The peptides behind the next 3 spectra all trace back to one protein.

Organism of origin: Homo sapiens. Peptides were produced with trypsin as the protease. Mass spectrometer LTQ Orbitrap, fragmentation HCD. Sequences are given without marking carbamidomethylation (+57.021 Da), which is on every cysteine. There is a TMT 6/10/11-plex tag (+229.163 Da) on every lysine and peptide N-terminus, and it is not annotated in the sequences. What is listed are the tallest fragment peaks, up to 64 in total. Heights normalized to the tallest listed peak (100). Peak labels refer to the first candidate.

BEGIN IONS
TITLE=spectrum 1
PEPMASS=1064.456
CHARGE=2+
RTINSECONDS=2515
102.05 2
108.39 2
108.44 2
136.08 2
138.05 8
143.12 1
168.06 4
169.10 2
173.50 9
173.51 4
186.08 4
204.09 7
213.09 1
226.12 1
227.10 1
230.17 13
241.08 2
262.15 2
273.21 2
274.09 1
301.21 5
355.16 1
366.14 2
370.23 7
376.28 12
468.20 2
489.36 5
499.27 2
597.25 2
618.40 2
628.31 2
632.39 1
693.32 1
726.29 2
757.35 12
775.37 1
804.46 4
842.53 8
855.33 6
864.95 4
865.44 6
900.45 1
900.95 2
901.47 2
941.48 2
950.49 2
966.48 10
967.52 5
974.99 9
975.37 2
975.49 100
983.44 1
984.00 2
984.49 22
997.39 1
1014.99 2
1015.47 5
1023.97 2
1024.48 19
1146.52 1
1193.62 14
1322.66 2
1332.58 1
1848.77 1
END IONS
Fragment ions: 102.05 -> imm. E, 136.08 -> imm. Y, 230.17 -> whole tag, 273.21 -> a1, 301.21 -> b1, 370.23 -> b2-H3PO4, 376.28 -> y1, 468.20 -> b2, 489.36 -> y2, 499.27 -> b3-H3PO4, 597.25 -> b3, 618.40 -> y3, 628.31 -> b4-H3PO4, 726.29 -> b4, 757.35 -> b5-H3PO4, 804.46 -> y5, 855.33 -> b5, 983.44 -> b7-H3PO4, 1015.47 -> precursor-H3PO4^2+
First choice: AS(ph)EEEPEY(ph)GEEIK (very likely, 90%)

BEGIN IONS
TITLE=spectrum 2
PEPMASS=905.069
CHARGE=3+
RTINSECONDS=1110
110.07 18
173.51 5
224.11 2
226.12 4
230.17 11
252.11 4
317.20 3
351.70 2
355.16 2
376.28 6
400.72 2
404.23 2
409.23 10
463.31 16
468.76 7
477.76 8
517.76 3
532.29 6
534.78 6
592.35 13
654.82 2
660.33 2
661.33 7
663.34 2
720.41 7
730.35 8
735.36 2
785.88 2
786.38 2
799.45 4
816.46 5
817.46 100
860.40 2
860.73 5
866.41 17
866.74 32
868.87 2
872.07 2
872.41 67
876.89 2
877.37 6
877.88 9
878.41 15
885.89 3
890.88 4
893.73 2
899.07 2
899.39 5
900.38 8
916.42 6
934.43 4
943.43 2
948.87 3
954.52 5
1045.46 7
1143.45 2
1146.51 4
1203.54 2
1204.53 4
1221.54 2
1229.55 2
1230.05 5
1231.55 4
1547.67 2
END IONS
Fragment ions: 110.07 -> imm. H, 224.11 -> internal NH-CO, 226.12 -> internal PQ, 230.17 -> whole tag, 252.11 -> internal NH, 317.20 -> b1, 351.70 -> y4-H2O^2+, 355.16 -> internal PQE, 376.28 -> y1, 400.72 -> y5-NH3^2+, 404.23 -> b2, 409.23 -> y5^2+, 463.31 -> y2, 468.76 -> y6-H2O^2+, 477.76 -> y6^2+, 532.29 -> b3, 534.78 -> y7^2+, 592.35 -> y3, 654.82 -> y9-NH3^2+, 661.33 -> b4, 663.34 -> y9^2+, 720.41 -> y4, 730.35 -> b5-H3PO4, 735.36 -> y11^2+, 785.88 -> y12^2+, 786.38 -> y12^2+ 13C, 799.45 -> y5-H2O, 817.46 -> y5, 872.41 -> precursor-H3PO4^3+, 899.07 -> precursor-H2O^3+, 899.39 -> precursor-NH3^3+, 916.42 -> b7-H3PO4, 934.43 -> y15-H2O^2+, 943.43 -> y15^2+, 948.87 -> b15^2+, 954.52 -> y6, 1045.46 -> b8-H3PO4, 1143.45 -> b8, 1146.51 -> b9-H3PO4, 1547.67 -> b13-H3PO4
First choice: SSQES(ph)GEETGSQENHPQESK (near certain, 99%)

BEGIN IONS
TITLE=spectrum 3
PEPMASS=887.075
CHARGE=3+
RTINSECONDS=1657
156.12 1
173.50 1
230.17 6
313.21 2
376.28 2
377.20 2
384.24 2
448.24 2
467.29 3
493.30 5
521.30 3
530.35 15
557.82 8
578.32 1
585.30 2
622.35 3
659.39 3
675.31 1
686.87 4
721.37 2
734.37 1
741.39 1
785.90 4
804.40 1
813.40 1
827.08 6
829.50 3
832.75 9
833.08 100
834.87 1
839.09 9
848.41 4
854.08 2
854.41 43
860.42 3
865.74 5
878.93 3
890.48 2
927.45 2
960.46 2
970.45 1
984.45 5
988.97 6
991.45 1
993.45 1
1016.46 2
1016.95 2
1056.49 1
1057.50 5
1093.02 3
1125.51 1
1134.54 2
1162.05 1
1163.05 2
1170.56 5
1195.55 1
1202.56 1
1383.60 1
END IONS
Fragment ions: 230.17 -> whole tag, 376.28 -> y1, 377.20 -> b1, 384.24 -> b2-CH4SO, 448.24 -> b2, 493.30 -> y7^2+, 521.30 -> b3-CH4SO, 530.35 -> y3, 557.82 -> y8^2+, 578.32 -> b4-CH4SO, 585.30 -> b3, 622.35 -> y9^2+, 659.39 -> y4, 686.87 -> y10^2+, 721.37 -> y11-H3PO4^2+, 741.39 -> b5-CH4SO, 785.90 -> y12-H3PO4^2+, 829.50 -> y6, 854.41 -> precursor-H3PO4^3+, 865.74 -> precursor-CH4SO^3+, 878.93 -> y14-H3PO4^2+, 927.45 -> b7-CH4SO, 960.46 -> y15-H3PO4^2+, 988.97 -> y16-H3PO4^2+, 991.45 -> b7, 1016.46 -> b16-H3PO4^2+, 1016.95 -> b16-H3PO4^2+ 13C, 1056.49 -> b8-CH4SO, 1057.50 -> y17-H3PO4^2+, 1093.02 -> y18-H3PO4^2+
First choice: M(ox)AHGYGEES(ph)EEERGLEPGK (near certain, 99%)

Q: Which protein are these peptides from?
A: Secretogranin-1 (CHGB, P05060).

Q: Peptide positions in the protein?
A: SSQESGEETGSQENHPQESK (235-254), ASEEEPEYGEEIK (334-346), MAHGYGEESEEERGLEPGK (397-415).

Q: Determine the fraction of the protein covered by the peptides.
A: They cover 52 of 677 residues (8%).